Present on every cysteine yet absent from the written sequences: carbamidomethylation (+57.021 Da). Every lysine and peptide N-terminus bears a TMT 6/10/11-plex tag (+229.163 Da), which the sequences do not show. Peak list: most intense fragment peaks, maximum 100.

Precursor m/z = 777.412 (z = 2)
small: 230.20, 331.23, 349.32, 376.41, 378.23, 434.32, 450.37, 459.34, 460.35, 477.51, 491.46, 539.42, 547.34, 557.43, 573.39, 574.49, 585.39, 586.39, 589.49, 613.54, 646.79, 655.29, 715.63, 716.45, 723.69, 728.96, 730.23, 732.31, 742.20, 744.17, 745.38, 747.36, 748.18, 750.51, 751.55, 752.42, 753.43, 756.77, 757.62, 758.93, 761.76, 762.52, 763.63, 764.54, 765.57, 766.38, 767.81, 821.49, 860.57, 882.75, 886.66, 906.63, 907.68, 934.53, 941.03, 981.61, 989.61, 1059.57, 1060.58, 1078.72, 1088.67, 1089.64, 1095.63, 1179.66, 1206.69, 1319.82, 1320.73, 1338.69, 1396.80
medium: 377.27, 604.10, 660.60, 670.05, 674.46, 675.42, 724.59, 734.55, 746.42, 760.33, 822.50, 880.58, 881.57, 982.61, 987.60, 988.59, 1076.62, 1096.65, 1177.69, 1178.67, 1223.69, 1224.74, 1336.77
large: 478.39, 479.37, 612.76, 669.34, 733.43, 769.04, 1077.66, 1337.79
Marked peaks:
- 331.23: y3
- 349.32: a1
- 377.27: b1
- 378.23: b1 13C
- 450.37: a2
- 459.34: y4
- 478.39: b2
- 547.34: a3
- 557.43: b3-H2O
- 573.39: y5
- 674.46: y6
- 675.42: y6 13C
- 733.43: b5
- 734.55: b5 13C
- 821.49: y7
- 880.58: b6
- 981.61: b7
- 1059.57: y10-NH3
- 1076.62: y10
- 1077.66: b8-H2O
- 1095.63: b8
- 1177.69: y11
- 1223.69: b9
- 1319.82: b10-NH3
- 1320.73: b10-NH3 13C
- 1336.77: b10
Hits:
- FTPGTFTNQIQA	99%
Formula: C68[13C]4H109N16[15N]O21 | Calculated monoisotopic mass: 1552.8088 Da | Specificity: one end was not made by the enzyme

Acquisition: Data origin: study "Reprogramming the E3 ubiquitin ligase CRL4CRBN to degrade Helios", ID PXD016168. Species sampled: Homo sapiens. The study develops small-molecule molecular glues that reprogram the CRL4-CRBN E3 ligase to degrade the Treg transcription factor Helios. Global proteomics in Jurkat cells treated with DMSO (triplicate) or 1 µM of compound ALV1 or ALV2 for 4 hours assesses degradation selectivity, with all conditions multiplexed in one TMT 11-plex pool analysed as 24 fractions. Sample details: run type: fraction series; strain: Jurkat; material: cells; health: T-cell acute lymphoblastic leukemia cell line; time: 4 hours; tmt channels: vehicle (DMSO) x3, ALV1 1 µM, ALV2 1 µM; fraction: 14. For digestion, trypsin was used. Which instrument and fragmentation? Orbitrap Fusion Lumos and CID. MS2 resolution: low (0.5 m/z tolerance).